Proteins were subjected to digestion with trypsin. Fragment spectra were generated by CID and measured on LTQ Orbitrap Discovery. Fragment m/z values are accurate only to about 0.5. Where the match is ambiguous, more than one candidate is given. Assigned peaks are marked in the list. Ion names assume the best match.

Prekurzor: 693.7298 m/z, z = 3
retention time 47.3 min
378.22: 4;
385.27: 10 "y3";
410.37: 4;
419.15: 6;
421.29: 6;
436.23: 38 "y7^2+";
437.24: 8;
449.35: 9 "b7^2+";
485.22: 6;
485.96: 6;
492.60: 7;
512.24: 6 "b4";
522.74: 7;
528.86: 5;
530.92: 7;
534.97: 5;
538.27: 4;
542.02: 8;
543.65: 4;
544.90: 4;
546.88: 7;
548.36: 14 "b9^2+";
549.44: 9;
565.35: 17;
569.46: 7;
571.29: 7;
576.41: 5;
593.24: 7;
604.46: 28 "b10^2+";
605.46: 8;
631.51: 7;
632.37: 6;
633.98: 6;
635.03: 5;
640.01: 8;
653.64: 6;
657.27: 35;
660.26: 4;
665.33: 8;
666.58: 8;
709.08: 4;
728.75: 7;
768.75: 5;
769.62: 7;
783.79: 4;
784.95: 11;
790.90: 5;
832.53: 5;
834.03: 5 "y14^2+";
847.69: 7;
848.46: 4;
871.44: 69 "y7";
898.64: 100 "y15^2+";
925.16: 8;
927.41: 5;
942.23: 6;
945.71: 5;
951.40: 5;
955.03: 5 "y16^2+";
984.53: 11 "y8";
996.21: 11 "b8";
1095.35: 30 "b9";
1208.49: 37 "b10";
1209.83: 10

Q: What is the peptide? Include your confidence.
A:
1) (cam)-LLEVDNRVVLPM(ox)ELPIR: strong, 85%
2) anything else: very weak, 15%

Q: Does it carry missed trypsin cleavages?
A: Missed cleavage count: 1; located after R7.